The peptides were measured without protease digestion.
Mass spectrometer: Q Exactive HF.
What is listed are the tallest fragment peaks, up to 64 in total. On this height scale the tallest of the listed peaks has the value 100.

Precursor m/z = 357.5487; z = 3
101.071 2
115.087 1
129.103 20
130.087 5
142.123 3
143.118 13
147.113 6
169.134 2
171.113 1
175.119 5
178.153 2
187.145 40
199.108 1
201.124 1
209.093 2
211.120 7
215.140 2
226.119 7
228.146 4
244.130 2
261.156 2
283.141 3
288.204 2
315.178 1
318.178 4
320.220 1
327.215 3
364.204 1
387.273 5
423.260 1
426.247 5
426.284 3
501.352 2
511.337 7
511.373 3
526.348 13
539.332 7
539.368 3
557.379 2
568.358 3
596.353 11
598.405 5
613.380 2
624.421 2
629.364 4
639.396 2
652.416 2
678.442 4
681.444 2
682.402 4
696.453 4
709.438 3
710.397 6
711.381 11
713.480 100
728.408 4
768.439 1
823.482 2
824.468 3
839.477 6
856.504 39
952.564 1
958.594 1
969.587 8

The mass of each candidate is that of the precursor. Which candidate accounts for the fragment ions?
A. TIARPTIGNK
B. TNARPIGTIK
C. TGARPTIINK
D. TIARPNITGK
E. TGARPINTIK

A: TIARPTIGNK. Matched ions (b and y): 8 for A, 3 for B, 3 for C, 6 for D and 4 for E.

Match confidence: almost certain
Peak annotations: y1-H2O 129.10, y1-NH3 130.09, y1 147.11, a2 187.15, b2 215.14, y2-NH3 244.13, y2 261.16, y3 318.18, int. ARPT 426.25, a5 511.34, b5 539.33, y6 629.36, y7-NH3 768.44, y8-NH3 839.48, y8 856.50, y9-NH3 952.56, y9 969.59